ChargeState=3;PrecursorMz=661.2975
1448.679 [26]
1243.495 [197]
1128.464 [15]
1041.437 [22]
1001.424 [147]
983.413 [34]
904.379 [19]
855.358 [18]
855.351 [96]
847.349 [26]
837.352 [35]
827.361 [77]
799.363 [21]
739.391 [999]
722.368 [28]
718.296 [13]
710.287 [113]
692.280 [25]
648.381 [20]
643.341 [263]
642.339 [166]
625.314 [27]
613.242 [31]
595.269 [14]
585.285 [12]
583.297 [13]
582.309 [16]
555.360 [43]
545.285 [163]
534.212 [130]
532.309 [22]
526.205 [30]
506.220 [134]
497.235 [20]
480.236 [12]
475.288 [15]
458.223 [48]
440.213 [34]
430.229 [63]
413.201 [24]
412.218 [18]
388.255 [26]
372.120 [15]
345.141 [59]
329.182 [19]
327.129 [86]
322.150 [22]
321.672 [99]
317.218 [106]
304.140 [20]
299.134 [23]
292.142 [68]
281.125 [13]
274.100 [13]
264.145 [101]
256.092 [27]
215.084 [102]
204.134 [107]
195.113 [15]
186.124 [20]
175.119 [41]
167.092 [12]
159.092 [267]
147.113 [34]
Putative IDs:
  C(pyrocam)VPGHPSHWSDPPPIC(cam)R (likely)
Neutral mass: 1980.871 Da
Peak assignments:
- 159.092: imm(W)
- 175.119: y1
- 195.113: int. PP
- 215.084: a2
- 292.142: int. PGH
- 304.140: int. HPS-H2O
- 321.672: y5(2+)
- 322.150: int. HPS
- 506.220: a5
- 526.205: int. HWSD
- 534.212: b5
- 545.285: y4
- 613.242: b11-H2O(2+)
- 625.314: y5-NH3
- 642.339: y5
- 710.287: int. PSHWSD
- 718.296: b7
- 722.368: y6-NH3
- 739.391: y6
- 827.361: a8
- 837.352: b8-H2O
- 855.358: b8
- 904.379: b16(2+)
- 1041.437: b9
- 1128.464: b10
- 1243.495: b11
- 1448.679: y12

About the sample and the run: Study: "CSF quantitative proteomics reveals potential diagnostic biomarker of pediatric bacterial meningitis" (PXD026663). In terms of species, the sample is from Homo sapiens. Label-free proteomics of cerebrospinal fluid from children with bacterial meningitis, viral meningitis and non-infected hospital controls. The aim is to find proteins that distinguish bacterial meningitis from the other groups as diagnostic biomarkers. Sample details: material: cerebrospinal fluid. Proteins were digested with trypsin. Analysis was carried out on Q Exactive. Processing: isotope clusters collapsed and converted to charge 1; other peaks left as measured.